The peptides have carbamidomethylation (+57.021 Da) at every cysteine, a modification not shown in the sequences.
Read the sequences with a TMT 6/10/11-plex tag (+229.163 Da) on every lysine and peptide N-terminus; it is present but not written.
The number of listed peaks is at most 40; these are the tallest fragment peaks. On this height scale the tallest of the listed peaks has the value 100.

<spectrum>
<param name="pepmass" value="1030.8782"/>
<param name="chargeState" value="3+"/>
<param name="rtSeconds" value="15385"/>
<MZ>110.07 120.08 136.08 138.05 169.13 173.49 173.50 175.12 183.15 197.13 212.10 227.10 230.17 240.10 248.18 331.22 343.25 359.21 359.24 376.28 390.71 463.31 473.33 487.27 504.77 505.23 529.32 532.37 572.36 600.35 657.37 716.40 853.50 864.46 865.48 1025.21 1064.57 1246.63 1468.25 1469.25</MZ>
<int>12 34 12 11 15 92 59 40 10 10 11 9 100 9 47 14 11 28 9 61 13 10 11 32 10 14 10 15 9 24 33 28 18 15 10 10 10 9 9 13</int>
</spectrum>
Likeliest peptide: EQLGPVTQEFWDNLEKETEALR (confidence 0.90)
Mass error: +1.7 ppm
Share of listed intensity explained: 42%
Residues the ladder does not order: P5-V6, T7-D12, N13-E19, A20-L21
Peaks accounted for:
y1	175.12
y3	359.24
y10++	716.40
b1	359.21
b2	487.27
b3	600.35
b4	657.37
b6	853.50
a1	331.22
a3	572.36
precursor-NH3+++	1025.21
immonium F	120.08
whole tag	230.17

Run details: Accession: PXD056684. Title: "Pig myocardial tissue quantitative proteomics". Organism(s): Sus scrofa domesticus. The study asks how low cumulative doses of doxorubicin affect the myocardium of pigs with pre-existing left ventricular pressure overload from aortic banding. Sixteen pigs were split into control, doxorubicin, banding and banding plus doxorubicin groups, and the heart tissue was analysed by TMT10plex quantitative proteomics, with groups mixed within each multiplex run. The sample: strain: Large White; material: myocardial tissue. Proteolysis was carried out with trypsin. Spectra were recorded on Orbitrap Fusion using HCD fragmentation.